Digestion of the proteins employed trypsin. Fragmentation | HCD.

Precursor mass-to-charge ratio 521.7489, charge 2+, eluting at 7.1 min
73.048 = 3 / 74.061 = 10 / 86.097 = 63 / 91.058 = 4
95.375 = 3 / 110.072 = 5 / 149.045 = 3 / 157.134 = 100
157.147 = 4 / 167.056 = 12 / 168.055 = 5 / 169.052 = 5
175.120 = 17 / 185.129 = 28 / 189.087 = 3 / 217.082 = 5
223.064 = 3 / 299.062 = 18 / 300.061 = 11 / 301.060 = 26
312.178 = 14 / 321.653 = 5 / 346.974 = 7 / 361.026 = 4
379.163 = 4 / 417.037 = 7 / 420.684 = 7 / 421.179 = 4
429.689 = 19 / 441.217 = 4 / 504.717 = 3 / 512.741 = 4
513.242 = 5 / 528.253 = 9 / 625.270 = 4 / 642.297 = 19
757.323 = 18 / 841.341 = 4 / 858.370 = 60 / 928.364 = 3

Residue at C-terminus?
It is arginine (R).

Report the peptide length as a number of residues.
Number of residues: 9.

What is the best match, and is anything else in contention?
* AITDNSEHR | confident, 99%

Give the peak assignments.
74.061 immonium T
86.097 immonium L/I
110.072 immonium H
157.134 a2
175.120 y1
185.129 b2
189.087 int. TD-28
217.082 int. TD
312.178 y2
321.653 y5^2
379.163 y6^2
420.684 y7-18^2
421.179 y7-17^2
429.689 y7^2
441.217 y3
512.741 parent-18^2
513.242 parent-17^2
528.253 y4
625.270 y5-17
642.297 y5
757.323 y6
841.341 y7-17
858.370 y7

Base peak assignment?
Ion: a2. m/z: 157.134. Corresponds to the first 2 residues (AI), charge 1+, minus CO.

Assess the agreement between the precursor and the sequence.
The calculated m/z equals 521.7492; accordingly, the error equals -0.7 ppm.